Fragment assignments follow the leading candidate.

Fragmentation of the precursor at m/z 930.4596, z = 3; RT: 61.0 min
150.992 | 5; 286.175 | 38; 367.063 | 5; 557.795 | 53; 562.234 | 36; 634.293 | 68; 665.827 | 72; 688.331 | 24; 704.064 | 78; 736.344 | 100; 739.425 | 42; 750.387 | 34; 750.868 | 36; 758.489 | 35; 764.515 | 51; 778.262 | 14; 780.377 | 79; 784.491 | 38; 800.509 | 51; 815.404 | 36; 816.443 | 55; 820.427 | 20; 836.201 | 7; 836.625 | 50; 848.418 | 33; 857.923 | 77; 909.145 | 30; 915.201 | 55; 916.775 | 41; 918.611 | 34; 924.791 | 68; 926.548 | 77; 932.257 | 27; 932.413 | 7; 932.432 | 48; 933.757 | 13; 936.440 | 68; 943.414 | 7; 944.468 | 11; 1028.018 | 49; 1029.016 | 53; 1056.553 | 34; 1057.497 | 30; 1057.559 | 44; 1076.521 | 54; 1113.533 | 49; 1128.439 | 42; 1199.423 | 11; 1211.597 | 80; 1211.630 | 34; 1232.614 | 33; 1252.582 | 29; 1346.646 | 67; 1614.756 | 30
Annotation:
m/z 634.293: y5
m/z 848.418: y7 +IT
m/z 1076.521: y9 +DL
m/z 1232.614: y11 +GV
m/z 1346.646: y13 +GG
m/z 820.427: b8
m/z 1056.553: b10 +VH
m/z 750.868: b15++
m/z 1614.756: b17 +GG
m/z 1028.018: b21++
m/z 944.468: y8-NH3
m/z 286.175: internal ITA
m/z 1057.559: b10 isotope
Possible sequences:
- C[Pyro-carbamidomethyl]PKPVIAAVHGGC[Carbamidomethyl]IGGGVDLITAC[Carbamidomethyl]DIR | 0.35
- anything else | 0.65
Observed mass: 2788.357 Da

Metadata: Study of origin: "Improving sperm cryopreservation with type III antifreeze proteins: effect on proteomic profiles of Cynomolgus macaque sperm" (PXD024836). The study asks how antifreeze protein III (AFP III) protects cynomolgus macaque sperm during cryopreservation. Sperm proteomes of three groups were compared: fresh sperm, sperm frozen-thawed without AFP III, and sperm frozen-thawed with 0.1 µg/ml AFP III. The sample: organism: Macaca fascicularis; material: sperm. Protease used: trypsin. The instrument in this experiment was timsTOF Pro.